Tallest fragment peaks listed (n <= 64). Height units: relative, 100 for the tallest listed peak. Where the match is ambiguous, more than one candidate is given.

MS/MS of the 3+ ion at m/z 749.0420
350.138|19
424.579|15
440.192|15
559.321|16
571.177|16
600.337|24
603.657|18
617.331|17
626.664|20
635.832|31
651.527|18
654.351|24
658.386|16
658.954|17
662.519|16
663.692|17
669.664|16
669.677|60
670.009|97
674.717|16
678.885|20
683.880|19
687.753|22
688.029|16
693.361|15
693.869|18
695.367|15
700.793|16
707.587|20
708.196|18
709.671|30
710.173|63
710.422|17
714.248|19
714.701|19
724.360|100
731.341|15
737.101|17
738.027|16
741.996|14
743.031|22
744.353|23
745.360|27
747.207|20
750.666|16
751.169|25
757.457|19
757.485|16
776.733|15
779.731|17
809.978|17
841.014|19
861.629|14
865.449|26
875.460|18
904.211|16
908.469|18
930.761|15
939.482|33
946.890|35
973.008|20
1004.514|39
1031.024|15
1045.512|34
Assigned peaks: y3-18 350.14, b13^2 693.36, p-18^3 743.03, b7 744.35, b17^2 875.46, y18^2 908.47, b19^2 939.48, y11 1045.51
First choice: GEDKSNIKAAWGKIGGHGAEYG (strong)
Molecular formula: C98H149N29O32
Precursor error: +5.3 ppm
Matched intensity: 12%
Bond coverage: 6 of 21
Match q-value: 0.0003

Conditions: Sample species: Mus musculus. Endogenous peptide extraction from mouse plasma (6 µL equivalent) and organs (400 µg equivalent); timsTOF HT LC-MS with DDA and DIA acquisition; some liver DDA runs compare precursor charge ranges 1-5 and 2-5. Sample conditions: material: liver; extract: endogenous peptide extract. Was there a digestion step? No, the peptides were measured without protease treatment. The measurements were made on timsTOF HT.